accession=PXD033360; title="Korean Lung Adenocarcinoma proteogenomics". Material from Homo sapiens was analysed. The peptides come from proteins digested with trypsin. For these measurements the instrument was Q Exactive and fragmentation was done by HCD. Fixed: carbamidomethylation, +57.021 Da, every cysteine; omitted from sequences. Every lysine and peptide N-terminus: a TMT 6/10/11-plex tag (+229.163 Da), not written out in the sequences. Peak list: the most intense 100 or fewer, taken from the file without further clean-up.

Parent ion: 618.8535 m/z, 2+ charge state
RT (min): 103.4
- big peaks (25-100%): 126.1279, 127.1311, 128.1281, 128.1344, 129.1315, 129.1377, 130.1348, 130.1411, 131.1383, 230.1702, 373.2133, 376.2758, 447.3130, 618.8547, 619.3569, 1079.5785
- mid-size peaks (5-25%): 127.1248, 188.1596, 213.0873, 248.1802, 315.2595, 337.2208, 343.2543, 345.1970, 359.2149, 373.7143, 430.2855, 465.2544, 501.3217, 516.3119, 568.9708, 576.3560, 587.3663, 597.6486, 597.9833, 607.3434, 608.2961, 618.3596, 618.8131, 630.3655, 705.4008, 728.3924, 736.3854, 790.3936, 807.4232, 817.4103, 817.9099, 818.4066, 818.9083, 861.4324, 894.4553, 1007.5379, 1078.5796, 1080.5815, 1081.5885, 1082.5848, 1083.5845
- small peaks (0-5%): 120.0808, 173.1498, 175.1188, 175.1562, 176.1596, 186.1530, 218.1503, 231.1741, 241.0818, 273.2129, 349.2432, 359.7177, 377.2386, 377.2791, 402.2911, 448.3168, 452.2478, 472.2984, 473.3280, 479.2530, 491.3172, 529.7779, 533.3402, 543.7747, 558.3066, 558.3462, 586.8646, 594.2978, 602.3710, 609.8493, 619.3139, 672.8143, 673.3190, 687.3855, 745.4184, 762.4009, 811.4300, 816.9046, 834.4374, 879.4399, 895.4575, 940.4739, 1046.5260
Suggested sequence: LSAECAK
Match confidence: almost certain, 99%
Modified residues: only the fixed ones
Molecular formula: C47[13C]8H95N11[15N]2O16S
Monoisotopic mass: 1235.6950 Da
Error: -2.0 ppm
Bond coverage: 6 of 6
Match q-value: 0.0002
From protein: Insulin-degrading enzyme (IDE, P14735)
Precursor neutral mass: 1235.692 Da
Order taken from the database: none
Assigned peaks: 126.13 (tag reporter) | 127.12 (tag reporter) | 127.13 (tag reporter) | 128.13 (tag reporter) | 128.13 (tag reporter) | 129.13 (tag reporter) | 129.14 (tag reporter) | 130.13 (tag reporter) | 130.14 (tag reporter) | 131.14 (tag reporter) | 230.17 (intact tag) | 231.17 (intact tag+i) | 315.26 (a1) | 343.25 (b1) | 376.28 (y1) | 377.28 (y1+i) | 402.29 (a2) | 430.29 (b2) | 447.31 (y2) | 448.32 (y2+i) | 473.33 (a3) | 501.32 (b3) | 602.37 (a4) | 607.34 (y3) | 609.85 (prec-H2O²⁺) | 618.85 (prec²⁺) | 619.36 (prec²⁺+i) | 630.37 (b4) | 736.39 (y4) | 762.40 (a5) | 790.39 (b5) | 807.42 (y5) | 861.43 (b6) | 894.46 (y6) | 895.46 (y6+i)
Another precursor seems to contribute: FRPDM[Oxidation]EEEEAK, 3+, precursor 618.98. Ions: 533.34 (b2) | 576.36 (y3) | 705.40 (y4) | 745.42 (b4) | 834.44 (y5)